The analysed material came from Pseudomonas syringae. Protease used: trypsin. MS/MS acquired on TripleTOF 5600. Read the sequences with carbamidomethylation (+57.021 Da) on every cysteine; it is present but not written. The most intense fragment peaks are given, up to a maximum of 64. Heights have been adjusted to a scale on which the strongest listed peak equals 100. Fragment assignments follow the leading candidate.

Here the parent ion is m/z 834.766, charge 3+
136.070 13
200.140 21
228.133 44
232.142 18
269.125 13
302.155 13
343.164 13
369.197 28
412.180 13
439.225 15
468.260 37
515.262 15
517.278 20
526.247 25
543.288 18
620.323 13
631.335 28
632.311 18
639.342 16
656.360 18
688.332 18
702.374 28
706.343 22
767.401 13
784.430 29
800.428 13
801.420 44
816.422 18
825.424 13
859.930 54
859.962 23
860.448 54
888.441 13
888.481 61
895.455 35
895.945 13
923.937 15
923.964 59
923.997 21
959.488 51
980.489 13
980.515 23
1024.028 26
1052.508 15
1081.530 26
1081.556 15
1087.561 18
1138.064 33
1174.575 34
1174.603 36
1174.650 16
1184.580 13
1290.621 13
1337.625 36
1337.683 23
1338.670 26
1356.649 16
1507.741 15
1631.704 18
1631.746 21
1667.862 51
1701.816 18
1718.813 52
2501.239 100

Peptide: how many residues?
24 residues in total.

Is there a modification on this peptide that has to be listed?
Negative.

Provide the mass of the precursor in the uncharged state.
The expression (m/z − 1.00728) × 3 evaluates to 2501.276 Da.

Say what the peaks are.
{"y2": 232.142, "y3": 369.197, "y4": 468.260, "y5": 631.335, "y6": 702.374, "y8": 888.481, "y9": 959.488, "y10": 1087.561, "y11": 1174.603, "y12": 1337.683, "y14": 1507.741, "y16++": 859.930, "y17++": 895.455, "y18++": 923.964, "y19++": 980.515, "y20++": 1024.028, "y21++": 1081.530, "y22++": 1138.064, "b2": 228.133, "b5": 543.288, "b6": 656.360, "b8": 784.430, "b17": 1701.816, "b4-NH3": 439.225, "b5-NH3": 526.247, "b6-NH3": 639.342, "b8-NH3": 767.401, "a2": 200.140, "int PNG": 269.125, "int NLD": 343.164}

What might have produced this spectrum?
{"INLDSLGAPNGLYSQASVAYVHGR": "99%"}

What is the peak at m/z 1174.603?
What appears at m/z 1174.603 is y11, namely the last 11 residues (SQASVAYVHGR), charge 1+.

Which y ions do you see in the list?
y2, y3, y4, y5, y6, y8, y9, y10, y11, y12, y14, y16, y17, y18, y19, y20, y21 and y22.